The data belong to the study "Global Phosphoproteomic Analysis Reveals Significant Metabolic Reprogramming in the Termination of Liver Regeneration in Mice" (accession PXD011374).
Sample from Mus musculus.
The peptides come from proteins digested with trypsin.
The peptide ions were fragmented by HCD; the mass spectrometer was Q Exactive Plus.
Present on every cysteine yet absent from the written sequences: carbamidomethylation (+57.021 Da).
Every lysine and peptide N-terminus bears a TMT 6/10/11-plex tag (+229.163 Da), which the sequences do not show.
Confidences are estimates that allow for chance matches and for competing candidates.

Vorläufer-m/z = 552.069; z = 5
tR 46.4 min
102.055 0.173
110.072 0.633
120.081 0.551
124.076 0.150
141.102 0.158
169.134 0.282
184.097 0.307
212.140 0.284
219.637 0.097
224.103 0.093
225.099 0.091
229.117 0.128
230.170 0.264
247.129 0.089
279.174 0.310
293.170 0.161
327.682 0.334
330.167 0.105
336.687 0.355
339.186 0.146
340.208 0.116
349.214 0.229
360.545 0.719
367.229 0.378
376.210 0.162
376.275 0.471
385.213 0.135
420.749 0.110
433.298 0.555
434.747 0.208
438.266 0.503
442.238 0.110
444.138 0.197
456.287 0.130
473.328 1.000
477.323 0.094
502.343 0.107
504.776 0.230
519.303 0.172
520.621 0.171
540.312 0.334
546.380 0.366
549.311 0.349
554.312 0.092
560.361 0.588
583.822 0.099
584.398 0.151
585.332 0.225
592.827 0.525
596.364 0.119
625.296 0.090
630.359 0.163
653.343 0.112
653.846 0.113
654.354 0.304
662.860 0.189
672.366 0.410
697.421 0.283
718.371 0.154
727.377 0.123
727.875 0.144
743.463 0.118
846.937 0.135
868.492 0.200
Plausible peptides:
1. HAFSPVAS[Phospho]VES[Phospho]ASGETLHSPK [0.60]
2. HAFSPVAS[Phospho]VESAS[Phospho]GETLHSPK [0.35]
Protein match: Alpha-2-HS-glycoprotein (Ahsg, P29699)
Protein's organism: Mus musculus
Observed mass: 2755.309 Da
Fragment ions (best match): {"y1": 376.28, "y2": 473.33, "y3": 560.36, "y4": 697.42, "y4++": 349.21, "y8++": 549.31, "y9++": 592.83, "b1": 367.23, "b2": 438.27, "b2++": 219.64, "b3": 585.33, "b3++": 293.17, "b4": 672.37, "b4++": 336.69, "b5++": 385.21, "b6": 868.49, "b6++": 434.75, "y4-H2O++": 340.21, "y9-H2O++": 583.82, "y11-H3PO4++": 662.86, "y12-H3PO4++": 727.38, "b4-H2O": 654.35, "b4-H2O++": 327.68, "b5-H2O++": 376.21, "b8-H3PO4++": 504.78, "b9-H3PO4++": 554.31, "internal HS": 225.10, "internal VE": 229.12, "Imm-E": 102.06, "Imm-H": 110.07, "Imm-F": 120.08, "whole tag": 230.17, "y12-H3PO4++ M+1": 727.88}